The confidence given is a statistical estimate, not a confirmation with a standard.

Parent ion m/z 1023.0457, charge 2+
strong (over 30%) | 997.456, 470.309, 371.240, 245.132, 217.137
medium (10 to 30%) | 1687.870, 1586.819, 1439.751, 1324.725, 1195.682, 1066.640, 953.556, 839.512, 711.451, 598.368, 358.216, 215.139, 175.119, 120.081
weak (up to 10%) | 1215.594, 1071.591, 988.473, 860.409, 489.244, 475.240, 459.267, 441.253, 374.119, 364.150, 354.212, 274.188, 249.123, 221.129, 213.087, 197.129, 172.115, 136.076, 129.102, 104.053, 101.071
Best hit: MLITFDEELNQLQVPVR, very strong, 99%
Chemical formula: C91H149N23O28S; Precursor mass error: +5.1 ppm; Share of listed intensity explained: 86%; Bonds covered: 15 of 16; Protein match: 26S proteasome non-ATPase regulatory subunit 2 (Rpn1, Q9VW54); Order not shown by the fragments: M1-L2
Marked peaks: immonium Q at 101.071 | immonium M at 104.053 | immonium F at 120.081 | y1 at 175.119 | VP internal at 197.129 | IT internal at 215.139 | a2 at 217.137 | TF-28 internal at 221.129 | b2 at 245.132 | TF internal at 249.123 | y2 at 274.188 | y3-17 at 354.212 | b3 at 358.216 | TFD internal at 364.150 | y3 at 371.240 | DEE internal at 374.119 | b4-18 at 441.253 | b4 at 459.267 | y4 at 470.309 | y5 at 598.368 | y6 at 711.451 | y7 at 839.512 | y8 at 953.556 | y9 at 1066.640 | y10 at 1195.682 | y11 at 1324.725 | y12 at 1439.751 | y13 at 1586.819 | y14 at 1687.870

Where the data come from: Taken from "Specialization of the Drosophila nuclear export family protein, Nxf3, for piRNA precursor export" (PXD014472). Sampled organism(s): Drosophila melanogaster. Conditions of this sample: strain: w1118; material: ovary; genotype: wild type (control); time: 3-5 days old; treatment: Nxf3 immunoprecipitation; extract: anti-Nxf3 immunoprecipitate, on-bead trypsin digest. The proteins had been digested by trypsin. How were the spectra acquired? On Q Exactive HF, using HCD.